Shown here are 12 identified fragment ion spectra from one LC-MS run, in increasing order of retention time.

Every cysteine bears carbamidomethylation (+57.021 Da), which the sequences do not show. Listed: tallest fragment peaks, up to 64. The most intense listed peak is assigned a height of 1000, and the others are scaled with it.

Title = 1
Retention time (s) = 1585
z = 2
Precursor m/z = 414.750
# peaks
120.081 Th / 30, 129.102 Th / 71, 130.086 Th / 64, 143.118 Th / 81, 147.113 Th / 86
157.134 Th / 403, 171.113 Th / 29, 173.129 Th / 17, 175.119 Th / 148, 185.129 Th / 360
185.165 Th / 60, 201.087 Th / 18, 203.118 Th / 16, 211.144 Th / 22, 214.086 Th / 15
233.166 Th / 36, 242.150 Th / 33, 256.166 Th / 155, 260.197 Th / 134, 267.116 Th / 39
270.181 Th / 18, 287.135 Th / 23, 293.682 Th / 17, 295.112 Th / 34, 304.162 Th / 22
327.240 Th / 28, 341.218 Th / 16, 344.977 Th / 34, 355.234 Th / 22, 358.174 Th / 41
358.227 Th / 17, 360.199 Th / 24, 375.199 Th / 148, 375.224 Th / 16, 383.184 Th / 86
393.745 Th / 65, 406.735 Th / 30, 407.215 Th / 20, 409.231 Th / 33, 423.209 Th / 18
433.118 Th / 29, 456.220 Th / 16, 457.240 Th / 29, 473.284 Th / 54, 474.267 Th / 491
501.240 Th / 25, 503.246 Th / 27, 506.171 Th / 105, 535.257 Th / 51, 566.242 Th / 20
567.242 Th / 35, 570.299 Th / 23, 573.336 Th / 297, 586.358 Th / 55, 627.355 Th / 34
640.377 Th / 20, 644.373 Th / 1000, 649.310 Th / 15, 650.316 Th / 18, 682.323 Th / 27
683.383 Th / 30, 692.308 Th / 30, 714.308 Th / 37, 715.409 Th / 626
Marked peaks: y1+ +R (175.119), y2+ +E (304.162), y3+ +A (375.199), y4+ +V (474.267), y5+ +V (573.336), y6+ +A (644.373), y7+ +A (715.409), b2+ +IA (185.129), b3+ +A (256.166), b4+ +V (355.234), y2-NH3+ (287.135), y3-NH3+ (358.174), y4-NH3+ (457.240), a2+ (157.134), a4+ (327.240), int. AV-CO (143.118), int. AV (171.113), int. AE (201.087), int. AAV (242.150), int. AVV (270.181), int. AAVV (341.218)
Sequence: IAAVVAER (firm, 99%)
PTMs: none; Measured neutral mass: 827.485 Da

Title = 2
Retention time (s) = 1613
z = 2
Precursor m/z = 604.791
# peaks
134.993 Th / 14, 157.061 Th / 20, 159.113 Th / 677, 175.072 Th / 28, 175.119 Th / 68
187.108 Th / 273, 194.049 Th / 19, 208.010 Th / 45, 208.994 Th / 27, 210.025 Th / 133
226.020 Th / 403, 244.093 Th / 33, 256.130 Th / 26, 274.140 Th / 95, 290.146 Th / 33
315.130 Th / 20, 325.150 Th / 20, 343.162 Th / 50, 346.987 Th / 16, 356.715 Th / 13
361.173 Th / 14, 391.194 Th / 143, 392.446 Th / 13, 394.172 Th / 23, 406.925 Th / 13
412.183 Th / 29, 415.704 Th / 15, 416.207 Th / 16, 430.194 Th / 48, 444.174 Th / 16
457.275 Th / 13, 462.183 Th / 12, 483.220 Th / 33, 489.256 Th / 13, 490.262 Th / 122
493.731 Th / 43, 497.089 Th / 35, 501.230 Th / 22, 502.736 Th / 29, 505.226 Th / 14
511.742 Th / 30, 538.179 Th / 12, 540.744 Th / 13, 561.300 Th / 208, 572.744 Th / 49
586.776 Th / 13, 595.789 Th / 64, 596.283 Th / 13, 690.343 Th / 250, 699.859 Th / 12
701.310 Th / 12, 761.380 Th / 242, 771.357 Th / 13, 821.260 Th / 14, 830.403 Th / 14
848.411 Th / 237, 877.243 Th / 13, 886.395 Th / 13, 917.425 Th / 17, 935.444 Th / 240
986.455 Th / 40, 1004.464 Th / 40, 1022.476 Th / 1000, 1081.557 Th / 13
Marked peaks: y1+ +R (175.119), y2+ +D (290.146), y3+ +T (391.194), y4+ +V (490.262), y5+ +A (561.300), y6+ +E (690.343), y7+ +A (761.380), y8+ +S (848.411), y9+ +S (935.444), y10+ +S (1022.476), y10++ (511.742), b2+ +SV (187.108), b3+ +S (274.140), b4+ +S (361.173), y8-H2O+ (830.403), y8-H2O++ (415.704), y9-H2O+ (917.425), y10-H2O+ (1004.464), y10-H2O++ (502.736), b3-H2O+ (256.130), b4-H2O+ (343.162), b5-H2O+ (430.194), b6-H2O+ (501.230), b8-H2O+ (701.310), a2+ (159.113), precursor-H2O++ (595.789), precursor-NH3++ (596.283), int. SS-H2O (157.061), int. SS (175.072)
Sequence: SVSSSAEAVTDR (firm, 99%)
PTMs: none; Measured neutral mass: 1207.567 Da

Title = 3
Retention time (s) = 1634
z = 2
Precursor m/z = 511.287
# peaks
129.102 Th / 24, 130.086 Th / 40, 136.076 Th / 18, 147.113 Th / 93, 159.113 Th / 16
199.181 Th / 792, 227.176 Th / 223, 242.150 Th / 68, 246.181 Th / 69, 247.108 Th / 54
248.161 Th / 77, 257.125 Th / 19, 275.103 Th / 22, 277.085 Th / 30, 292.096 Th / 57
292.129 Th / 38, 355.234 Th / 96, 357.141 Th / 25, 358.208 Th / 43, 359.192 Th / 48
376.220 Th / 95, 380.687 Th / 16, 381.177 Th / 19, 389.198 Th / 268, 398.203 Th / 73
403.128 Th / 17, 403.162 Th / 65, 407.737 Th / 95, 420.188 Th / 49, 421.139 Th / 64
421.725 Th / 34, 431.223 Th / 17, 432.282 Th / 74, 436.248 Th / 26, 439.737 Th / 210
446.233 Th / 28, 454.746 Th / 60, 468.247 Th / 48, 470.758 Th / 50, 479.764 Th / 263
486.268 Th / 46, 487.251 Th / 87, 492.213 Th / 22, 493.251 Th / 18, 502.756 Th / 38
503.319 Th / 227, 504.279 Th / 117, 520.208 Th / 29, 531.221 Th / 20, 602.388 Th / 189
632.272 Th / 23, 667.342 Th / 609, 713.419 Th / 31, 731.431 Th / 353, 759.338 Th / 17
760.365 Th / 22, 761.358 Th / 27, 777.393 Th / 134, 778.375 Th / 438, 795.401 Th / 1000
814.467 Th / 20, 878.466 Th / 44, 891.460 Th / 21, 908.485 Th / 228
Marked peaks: y1+ +K (147.113), y2+ +T (248.161), y3+ +Q (376.220), y4+ +Q (504.279), y5+ +Y (667.342), y6+ +Q (795.401), y6++ (398.203), y7+ +L (908.485), y7++ (454.746), b2+ +LL (227.176), b3+ +Q (355.234), y1-H2O+ (129.102), y1-NH3+ (130.086), y3-H2O+ (358.208), y3-NH3+ (359.192), y4-H2O+ (486.268), y4-NH3+ (487.251), y6-H2O+ (777.393), y6-NH3+ (778.375), y6-H2O++ (389.198), y7-NH3+ (891.460), y7-NH3++ (446.233), a2+ (199.181), int. LQ (242.150), int. QQ (257.125), int. QY (292.129), int. QYQ (420.188), imm(Y) (136.076)
Sequence: LLQYQQTK (firm, 99%)
PTMs: none; Measured neutral mass: 1020.559 Da
Probable co-eluting peptide: SGM(+15.99)EVASVVK (2+, m/z 511.76): y2+ (246.181), b3+ (292.096), b4+ (421.139), y4+ (432.282), y5+ (503.319), b5+ (520.208), y6+ (602.388), y7+ (731.431), y8+ (878.466)

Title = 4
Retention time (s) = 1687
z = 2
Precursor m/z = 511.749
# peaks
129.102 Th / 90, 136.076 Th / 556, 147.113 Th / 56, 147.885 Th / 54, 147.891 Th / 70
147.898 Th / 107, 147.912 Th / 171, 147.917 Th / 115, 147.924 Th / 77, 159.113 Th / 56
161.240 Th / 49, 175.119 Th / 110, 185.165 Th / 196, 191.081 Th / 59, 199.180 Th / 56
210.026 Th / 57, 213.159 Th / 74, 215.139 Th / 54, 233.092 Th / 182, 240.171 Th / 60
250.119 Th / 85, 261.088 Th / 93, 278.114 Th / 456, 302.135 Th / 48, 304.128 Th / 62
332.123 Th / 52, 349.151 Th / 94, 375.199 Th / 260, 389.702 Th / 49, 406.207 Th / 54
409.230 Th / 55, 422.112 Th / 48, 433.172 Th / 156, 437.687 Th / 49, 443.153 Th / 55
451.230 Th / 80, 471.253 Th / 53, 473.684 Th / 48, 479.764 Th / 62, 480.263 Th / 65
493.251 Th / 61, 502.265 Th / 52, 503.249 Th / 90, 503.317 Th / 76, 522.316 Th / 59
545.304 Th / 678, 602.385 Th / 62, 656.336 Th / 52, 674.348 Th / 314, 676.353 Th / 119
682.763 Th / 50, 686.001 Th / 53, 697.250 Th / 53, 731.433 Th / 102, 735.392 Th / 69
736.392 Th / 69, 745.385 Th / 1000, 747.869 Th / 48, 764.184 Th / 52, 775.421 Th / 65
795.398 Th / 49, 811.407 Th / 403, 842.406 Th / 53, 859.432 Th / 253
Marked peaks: y1+ +R (175.119), y3+ +AE (375.199), y5+ +GI (545.304), y6+ +E (674.348), y7+ +A (745.385), y8+ +N (859.432), b2+ +YN (278.114), b3+ +A (349.151), y4-NH3+ (471.253), y6-H2O+ (656.336), y8-NH3+ (842.406), b2-NH3+ (261.088), b3-NH3+ (332.123), a2+ (250.119), imm(Y) (136.076)
Sequence: YNAEGIAER (firm, 99%)
PTMs: none; Measured neutral mass: 1021.483 Da

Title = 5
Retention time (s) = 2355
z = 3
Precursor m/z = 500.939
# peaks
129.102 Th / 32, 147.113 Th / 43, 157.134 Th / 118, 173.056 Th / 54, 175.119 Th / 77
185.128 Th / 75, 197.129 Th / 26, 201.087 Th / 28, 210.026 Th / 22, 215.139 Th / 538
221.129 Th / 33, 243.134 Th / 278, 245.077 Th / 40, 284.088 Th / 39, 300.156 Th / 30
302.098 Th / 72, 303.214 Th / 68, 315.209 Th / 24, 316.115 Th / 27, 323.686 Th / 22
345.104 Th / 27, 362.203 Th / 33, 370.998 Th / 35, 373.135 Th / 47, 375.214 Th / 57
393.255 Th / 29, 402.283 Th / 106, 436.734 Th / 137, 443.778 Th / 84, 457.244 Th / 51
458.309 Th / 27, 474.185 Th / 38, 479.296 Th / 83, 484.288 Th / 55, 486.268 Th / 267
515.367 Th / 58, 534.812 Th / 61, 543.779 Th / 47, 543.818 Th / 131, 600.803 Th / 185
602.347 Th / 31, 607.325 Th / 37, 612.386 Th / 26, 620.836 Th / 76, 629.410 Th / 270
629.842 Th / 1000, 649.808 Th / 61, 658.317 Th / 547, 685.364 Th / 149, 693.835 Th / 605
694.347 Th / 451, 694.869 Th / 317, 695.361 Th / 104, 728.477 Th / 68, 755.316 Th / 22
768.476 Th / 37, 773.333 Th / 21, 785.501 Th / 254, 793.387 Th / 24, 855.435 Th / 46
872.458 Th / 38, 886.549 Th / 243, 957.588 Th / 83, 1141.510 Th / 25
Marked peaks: y1+ +K (147.113), y2+ +R (303.214), y3+ +V (402.283), y4+ +I (515.367), y5+ +N (629.410), y5++ (315.209), y6+ +V (728.477), y7+ +G (785.501), y7++ (393.255), y8+ +T (886.549), y8++ (443.778), y9+ +A (957.588), y9++ (479.296), y10++ +E (543.818), y12++ +GD (629.842), b2+ +LE (243.134), b3+ +G (300.156), b8+ (773.333), y1-H2O+ (129.102), y5-NH3+ (612.386), y7-NH3+ (768.476), y10-H2O++ (534.812), y12-H2O++ (620.836), y13-H2O++ (685.364), b8-H2O+ (755.316), a2+ (215.139), int. GD (173.056), int. EA (201.087), int. DE (245.077), int. EGD-H2O (284.088), int. EGD (302.098), int. DEA (316.115), int. GDEA (373.135)
Sequence: LEGDEATGVNIVRK (firm, 99%)
PTMs: none; Measured neutral mass: 1499.795 Da

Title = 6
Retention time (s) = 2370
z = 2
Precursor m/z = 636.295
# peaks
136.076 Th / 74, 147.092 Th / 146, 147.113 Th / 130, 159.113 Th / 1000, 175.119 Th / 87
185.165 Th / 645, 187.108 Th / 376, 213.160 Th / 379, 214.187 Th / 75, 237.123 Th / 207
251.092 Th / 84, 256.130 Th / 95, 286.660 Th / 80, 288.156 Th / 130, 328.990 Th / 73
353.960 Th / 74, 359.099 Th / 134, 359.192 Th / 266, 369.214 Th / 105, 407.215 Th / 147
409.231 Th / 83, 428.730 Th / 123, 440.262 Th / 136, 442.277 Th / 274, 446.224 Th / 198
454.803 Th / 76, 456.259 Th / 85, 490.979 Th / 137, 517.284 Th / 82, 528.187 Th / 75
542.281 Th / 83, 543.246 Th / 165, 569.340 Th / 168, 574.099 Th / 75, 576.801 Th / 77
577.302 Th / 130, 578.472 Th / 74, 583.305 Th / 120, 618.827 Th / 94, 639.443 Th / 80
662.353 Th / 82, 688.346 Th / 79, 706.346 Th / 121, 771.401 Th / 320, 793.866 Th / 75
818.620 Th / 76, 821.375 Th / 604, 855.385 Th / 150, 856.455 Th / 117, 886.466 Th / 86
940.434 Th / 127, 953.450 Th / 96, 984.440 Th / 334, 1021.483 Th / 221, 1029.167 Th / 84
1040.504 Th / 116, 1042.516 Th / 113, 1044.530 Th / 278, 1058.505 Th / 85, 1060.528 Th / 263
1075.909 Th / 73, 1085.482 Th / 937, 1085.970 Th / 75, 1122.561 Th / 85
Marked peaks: y1+ +K (147.113), y3+ +PD (359.192), y4+ +S (446.224), y6+ +M(+15.99)L (706.346), y7+ +D (821.375), y8+ +Y (984.440), y9+ +T (1085.482), y9++ (543.246), b2+ +SV (187.108), b3+ +T (288.156), y5-NH3+ (542.281), y9-CH4SO+ (1021.483), a2+ (159.113), imm(Y) (136.076)
Sequence: SVTYDM(+15.99)LSPDK (firm, 99%)
PTMs: oxidation on M6; Measured neutral mass: 1270.575 Da

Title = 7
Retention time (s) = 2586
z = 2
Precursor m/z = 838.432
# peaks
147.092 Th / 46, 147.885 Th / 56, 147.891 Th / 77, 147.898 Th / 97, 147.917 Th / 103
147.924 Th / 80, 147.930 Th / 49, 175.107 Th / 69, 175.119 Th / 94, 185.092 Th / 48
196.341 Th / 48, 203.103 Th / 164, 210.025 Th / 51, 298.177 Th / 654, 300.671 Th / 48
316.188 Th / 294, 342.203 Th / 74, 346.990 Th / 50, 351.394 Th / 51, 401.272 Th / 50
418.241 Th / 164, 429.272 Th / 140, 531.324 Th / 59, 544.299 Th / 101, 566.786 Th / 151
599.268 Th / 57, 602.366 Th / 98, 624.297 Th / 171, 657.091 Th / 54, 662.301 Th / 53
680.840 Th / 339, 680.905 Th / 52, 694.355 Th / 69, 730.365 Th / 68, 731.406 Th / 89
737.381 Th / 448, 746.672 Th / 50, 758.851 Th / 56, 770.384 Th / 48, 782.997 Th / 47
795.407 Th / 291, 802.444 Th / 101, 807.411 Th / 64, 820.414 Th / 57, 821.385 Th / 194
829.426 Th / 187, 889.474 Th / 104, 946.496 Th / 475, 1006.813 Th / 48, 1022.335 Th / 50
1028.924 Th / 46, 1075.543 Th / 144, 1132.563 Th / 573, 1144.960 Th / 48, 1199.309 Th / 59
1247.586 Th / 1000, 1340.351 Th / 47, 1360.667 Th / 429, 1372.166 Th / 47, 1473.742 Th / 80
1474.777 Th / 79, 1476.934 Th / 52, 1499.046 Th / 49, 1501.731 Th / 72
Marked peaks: y1+ +R (175.119), y3+ +KD (418.241), y4+ +I (531.324), y5+ +A (602.366), y6+ +E (731.406), y7+ +A (802.444), y8+ +S (889.474), y9+ +G (946.496), y10+ +E (1075.543), y11+ +G (1132.563), y11++ (566.786), y12+ +D (1247.586), y12++ (624.297), y13+ +I (1360.667), y13++ (680.840), y14+ +I (1473.742), y14++ (737.381), b2+ +TT (203.103), b3+ +I (316.188), b4+ +I (429.272), b5+ +D (544.299), b7+ +GE (730.365), b15+ (1501.731), b2-H2O+ (185.092), b3-H2O+ (298.177), a2+ (175.107), precursor-H2O++ (829.426), int. IID (342.203)
Sequence: TTIIDGEGSAEAIKDR (firm, 99%)
PTMs: none; Measured neutral mass: 1674.849 Da

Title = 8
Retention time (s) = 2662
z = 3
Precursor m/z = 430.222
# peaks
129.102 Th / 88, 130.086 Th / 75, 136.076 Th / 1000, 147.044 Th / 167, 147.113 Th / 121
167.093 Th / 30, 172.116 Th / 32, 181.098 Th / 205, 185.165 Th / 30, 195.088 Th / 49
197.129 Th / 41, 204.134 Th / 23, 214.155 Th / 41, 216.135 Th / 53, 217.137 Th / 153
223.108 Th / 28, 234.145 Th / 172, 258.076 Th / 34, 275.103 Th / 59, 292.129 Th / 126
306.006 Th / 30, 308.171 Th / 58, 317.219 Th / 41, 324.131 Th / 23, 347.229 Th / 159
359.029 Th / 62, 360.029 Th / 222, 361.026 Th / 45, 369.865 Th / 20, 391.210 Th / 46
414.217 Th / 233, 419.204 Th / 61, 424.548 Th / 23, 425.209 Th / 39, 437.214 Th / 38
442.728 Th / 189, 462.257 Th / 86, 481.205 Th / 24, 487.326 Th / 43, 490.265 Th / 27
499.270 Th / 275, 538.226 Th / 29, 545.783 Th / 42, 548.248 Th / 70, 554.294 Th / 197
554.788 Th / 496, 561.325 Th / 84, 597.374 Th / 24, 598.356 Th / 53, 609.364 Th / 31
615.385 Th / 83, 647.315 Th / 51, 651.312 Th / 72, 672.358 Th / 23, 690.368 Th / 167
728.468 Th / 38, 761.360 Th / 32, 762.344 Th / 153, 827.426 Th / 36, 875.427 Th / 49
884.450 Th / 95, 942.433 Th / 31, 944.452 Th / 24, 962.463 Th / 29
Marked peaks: y1+ +K (147.113), y2+ +S (234.145), y3+ +L (347.229), y4+ +D (462.257), y5+ +V (561.325), y6+ +E (690.368), y7+ +H (827.426), y7++ (414.217), y8+ +G (884.450), y8++ (442.728), y9++ +L (499.270), b2+ +YQ (292.129), b8+ (942.433), y1-H2O+ (129.102), y1-NH3+ (130.086), y2-H2O+ (216.135), y6-H2O+ (672.358), y9-H2O++ (490.265), y10-H2O++ (554.294), y10-NH3++ (554.788), b2-NH3+ (275.103), precursor-NH3+++ (424.548), int. GH-CO (167.093), int. GH (195.088), int. LGH (308.171), int. GHE (324.131), int. LGHE (437.214), int. HEVD (481.205), imm(Y) (136.076)
Sequence: YQLGHEVDLSK (firm, 99%)
PTMs: none; Measured neutral mass: 1287.644 Da

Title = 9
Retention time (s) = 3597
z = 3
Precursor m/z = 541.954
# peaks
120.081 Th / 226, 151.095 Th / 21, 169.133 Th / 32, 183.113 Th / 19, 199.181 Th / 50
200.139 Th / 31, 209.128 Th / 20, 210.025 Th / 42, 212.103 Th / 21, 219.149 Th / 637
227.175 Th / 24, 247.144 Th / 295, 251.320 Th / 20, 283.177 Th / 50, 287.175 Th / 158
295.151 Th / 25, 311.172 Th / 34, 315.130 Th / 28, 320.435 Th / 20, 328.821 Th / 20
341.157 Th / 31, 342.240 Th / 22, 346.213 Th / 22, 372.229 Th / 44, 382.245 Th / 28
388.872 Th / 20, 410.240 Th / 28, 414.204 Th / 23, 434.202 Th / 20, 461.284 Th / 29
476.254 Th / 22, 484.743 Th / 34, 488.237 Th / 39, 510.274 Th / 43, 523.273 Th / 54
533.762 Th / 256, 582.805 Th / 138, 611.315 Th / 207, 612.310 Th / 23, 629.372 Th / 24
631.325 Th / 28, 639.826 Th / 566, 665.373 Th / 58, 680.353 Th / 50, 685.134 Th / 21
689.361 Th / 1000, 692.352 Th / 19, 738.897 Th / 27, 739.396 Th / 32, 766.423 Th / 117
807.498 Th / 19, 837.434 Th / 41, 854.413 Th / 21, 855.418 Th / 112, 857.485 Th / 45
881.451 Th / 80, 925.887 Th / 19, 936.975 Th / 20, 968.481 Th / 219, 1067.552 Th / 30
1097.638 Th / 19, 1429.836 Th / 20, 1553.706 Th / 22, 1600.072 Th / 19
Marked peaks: y4+ (461.284), y6+ +GF (665.373), y7+ +T (766.423), y8+ +D (881.451), y9+ +S (968.481), y9++ (484.743), y10+ +V (1067.552), y11++ +P (582.805), y12++ +G (611.315), y13++ +G (639.826), y14++ +V (689.361), y15++ +V (738.897), b2+ +FV (247.144), b3+ +V (346.213), y14-H2O++ (680.353), a2+ (219.149), int. GGP (212.103), int. VGGP (311.172), imm(F) (120.081), y15++ isotope (739.396)
Sequence: FVVGGPVSDTGFTGRK (firm, 99%)
PTMs: none; Measured neutral mass: 1622.840 Da

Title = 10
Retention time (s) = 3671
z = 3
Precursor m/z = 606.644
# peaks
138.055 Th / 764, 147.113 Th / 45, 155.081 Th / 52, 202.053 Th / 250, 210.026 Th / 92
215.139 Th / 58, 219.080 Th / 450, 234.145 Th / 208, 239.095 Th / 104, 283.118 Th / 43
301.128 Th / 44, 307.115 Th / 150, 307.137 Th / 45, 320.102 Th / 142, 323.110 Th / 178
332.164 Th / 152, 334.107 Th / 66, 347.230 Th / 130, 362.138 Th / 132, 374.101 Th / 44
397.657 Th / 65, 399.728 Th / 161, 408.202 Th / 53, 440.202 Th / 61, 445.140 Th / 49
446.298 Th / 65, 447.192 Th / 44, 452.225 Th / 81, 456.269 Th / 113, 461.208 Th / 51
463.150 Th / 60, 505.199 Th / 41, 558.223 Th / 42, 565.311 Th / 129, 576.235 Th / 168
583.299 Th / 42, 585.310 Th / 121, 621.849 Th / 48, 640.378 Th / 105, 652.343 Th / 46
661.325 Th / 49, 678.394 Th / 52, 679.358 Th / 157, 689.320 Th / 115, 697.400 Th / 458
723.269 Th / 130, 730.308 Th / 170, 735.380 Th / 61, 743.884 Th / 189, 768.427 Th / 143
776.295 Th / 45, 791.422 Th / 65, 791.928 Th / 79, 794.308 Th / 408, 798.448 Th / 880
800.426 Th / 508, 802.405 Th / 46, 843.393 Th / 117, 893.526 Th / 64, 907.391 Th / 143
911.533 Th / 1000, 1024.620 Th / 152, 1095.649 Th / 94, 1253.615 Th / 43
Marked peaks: y1+ +K (147.113), y2+ +S (234.145), y3+ +I (347.230), y4+ +V (446.298), y6+ +GH (640.378), y7+ +G (697.400), y8+ +T (798.448), y8++ (399.728), y9+ +L (911.533), y9++ (456.269), y10+ +I (1024.620), y11+ +A (1095.649), y12++ +M(+15.99) (621.849), y13++ +D (679.358), y14++ +E (743.884), y15++ +L (800.426), b2+ +AM(+15.99) (219.080), b3+ +L (332.164), b4+ +E (461.208), b5+ +D (576.235), b6+ +M(+15.99) (723.269), b7+ +A (794.308), b8+ +I (907.391), y4-NH3++ (215.139), y9-H2O+ (893.526), y15-CH4SO++ (768.427), y15-H2O++ (791.422), b2-CH4SO+ (155.081), b5-H2O+ (558.223), b7-CH4SO+ (730.308), b7-H2O+ (776.295), b8-CH4SO+ (843.393), precursor-CH4SO+++ (585.310), int. DM(+15.99)A (334.107), int. DM(+15.99)AI (447.192), int. EDM(+15.99)A (463.150), int. M(+15.99)LED (505.199), y15-H2O++ isotope (791.928)
Sequence: AM(+15.99)LEDM(+15.99)AILTGGHVISK (firm, 99%)
PTMs: oxidation on M2 and oxidation on M6; Measured neutral mass: 1816.910 Da

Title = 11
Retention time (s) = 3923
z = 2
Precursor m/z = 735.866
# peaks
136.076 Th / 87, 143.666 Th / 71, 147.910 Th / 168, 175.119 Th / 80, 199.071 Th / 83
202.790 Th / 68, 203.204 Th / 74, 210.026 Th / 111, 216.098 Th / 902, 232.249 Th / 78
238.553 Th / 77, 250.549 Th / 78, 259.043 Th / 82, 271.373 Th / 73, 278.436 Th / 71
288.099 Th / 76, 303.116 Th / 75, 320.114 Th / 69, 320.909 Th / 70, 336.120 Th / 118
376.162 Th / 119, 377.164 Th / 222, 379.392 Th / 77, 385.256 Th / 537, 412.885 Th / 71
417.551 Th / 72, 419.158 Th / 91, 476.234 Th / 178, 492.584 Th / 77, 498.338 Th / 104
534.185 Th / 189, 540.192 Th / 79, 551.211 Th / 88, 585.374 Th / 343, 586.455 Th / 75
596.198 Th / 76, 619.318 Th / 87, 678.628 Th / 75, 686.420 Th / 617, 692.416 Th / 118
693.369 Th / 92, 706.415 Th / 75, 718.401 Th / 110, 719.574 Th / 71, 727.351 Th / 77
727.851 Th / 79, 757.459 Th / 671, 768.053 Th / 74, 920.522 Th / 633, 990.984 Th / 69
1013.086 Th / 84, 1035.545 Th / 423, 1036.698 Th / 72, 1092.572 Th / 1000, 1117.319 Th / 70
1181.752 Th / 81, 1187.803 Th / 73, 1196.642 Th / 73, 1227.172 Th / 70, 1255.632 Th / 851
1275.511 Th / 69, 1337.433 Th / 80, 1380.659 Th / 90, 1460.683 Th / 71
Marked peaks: y1+ +R (175.119), y3+ +PL (385.256), y4+ +L (498.338), y5+ +S (585.374), y6+ +T (686.420), y7+ +A (757.459), y8+ +Y (920.522), y9+ +D (1035.545), y10+ +G (1092.572), y11+ +Y (1255.632), b2+ +TN (216.098), b5+ +YGD (551.211), y11-H2O++ (619.318), b2-NH3+ (199.071), b4-NH3+ (419.158), b5-NH3+ (534.185), precursor-NH3++ (727.351), int. YGD (336.120), imm(Y) (136.076), precursor-NH3++ isotope (727.851)
Sequence: TNYGDYATSLPLR (firm, 99%)
PTMs: none; Measured neutral mass: 1469.717 Da

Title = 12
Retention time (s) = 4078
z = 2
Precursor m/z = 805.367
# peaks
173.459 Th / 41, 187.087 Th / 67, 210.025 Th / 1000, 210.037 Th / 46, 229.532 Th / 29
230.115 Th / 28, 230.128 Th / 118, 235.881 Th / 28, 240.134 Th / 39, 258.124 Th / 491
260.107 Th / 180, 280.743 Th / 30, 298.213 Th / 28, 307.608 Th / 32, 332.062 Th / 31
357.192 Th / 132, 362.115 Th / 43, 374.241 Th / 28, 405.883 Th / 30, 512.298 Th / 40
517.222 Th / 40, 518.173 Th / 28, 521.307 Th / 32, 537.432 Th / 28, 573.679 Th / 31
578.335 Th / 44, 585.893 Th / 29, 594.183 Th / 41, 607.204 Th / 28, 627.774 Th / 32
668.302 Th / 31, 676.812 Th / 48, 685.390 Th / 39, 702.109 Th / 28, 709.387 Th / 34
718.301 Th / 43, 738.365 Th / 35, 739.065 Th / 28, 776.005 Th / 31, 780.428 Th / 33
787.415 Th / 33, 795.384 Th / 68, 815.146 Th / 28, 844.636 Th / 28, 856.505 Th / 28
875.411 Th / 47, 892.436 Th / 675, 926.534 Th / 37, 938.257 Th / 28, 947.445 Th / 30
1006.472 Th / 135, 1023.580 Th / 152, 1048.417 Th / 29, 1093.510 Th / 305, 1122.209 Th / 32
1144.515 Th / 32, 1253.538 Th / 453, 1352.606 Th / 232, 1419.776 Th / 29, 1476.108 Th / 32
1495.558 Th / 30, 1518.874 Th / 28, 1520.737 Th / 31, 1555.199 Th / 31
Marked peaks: y3+ +NLK (374.241), y4+ +F (521.307), y5+ +G (578.335), y6+ +C (738.365), y7+ +G (795.384), y8+ +P (892.436), y9+ +N (1006.472), y10+ +S (1093.510), y11+ +C (1253.538), y12+ +V (1352.606), y12++ (676.812), b2+ +AW (258.124), b3+ +V (357.192), b4+ +C (517.222), b6+ +SN (718.301), y8-NH3+ (875.411), y12-NH3++ (668.302), a2+ (230.128), int. CSN (362.115)
Sequence: AWVCSNPGCGFNLK (firm, 99%)
PTMs: only the fixed ones; Measured neutral mass: 1608.719 Da
Probable co-eluting peptide: MQLTEDKTVITQPAAVEQIAPK (3+, m/z 804.43): b2+ (260.107), y6+ (685.390), y9+ (926.534), b8+ (947.445), y10+ (1023.580)

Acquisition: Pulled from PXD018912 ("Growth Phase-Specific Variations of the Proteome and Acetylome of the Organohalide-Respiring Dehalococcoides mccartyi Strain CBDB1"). Species sampled: Dehalococcoides mccartyi CBDB1. The proteins had been digested by trypsin.